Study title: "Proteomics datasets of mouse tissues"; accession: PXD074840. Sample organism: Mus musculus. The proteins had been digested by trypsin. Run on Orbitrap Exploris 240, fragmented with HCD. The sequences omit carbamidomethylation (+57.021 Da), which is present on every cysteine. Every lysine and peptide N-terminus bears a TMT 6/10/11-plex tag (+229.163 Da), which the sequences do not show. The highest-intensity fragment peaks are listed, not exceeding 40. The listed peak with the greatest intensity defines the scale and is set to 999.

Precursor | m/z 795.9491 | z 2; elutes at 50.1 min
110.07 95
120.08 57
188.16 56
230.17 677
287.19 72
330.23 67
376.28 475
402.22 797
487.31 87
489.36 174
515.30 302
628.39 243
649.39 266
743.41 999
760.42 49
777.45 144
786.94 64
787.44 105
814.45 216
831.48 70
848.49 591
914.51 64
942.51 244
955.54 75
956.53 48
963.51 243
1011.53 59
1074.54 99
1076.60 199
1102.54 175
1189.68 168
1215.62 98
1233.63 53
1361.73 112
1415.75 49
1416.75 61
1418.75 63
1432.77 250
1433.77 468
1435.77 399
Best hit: GDILDAQCLK
ID confidence: 99%
Chemical formula: C63[13C]8H121N15[15N]2O21S; Error: -1.0 ppm; Matched intensity: 77%; Cleavages seen: 9 of 9; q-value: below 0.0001; Measured neutral mass: 1589.884 Da; Residues the ladder does not order: none
Fragment assignments:
m/z 230.17: cleaved tag
m/z 287.19: b1
m/z 376.28: y1
m/z 402.22: b2
m/z 487.31: a3
m/z 489.36: y2
m/z 515.30: b3
m/z 628.39: b4
m/z 649.39: y3
m/z 743.41: b5
m/z 760.42: y4-NH3
m/z 777.45: y4
m/z 786.94: precursor-H2O++
m/z 787.44: precursor-NH3++
m/z 814.45: b6
m/z 848.49: y5
m/z 914.51: a7
m/z 942.51: b7
m/z 963.51: y6
m/z 1074.54: a8
m/z 1076.60: y7
m/z 1102.54: b8
m/z 1189.68: y8
m/z 1215.62: b9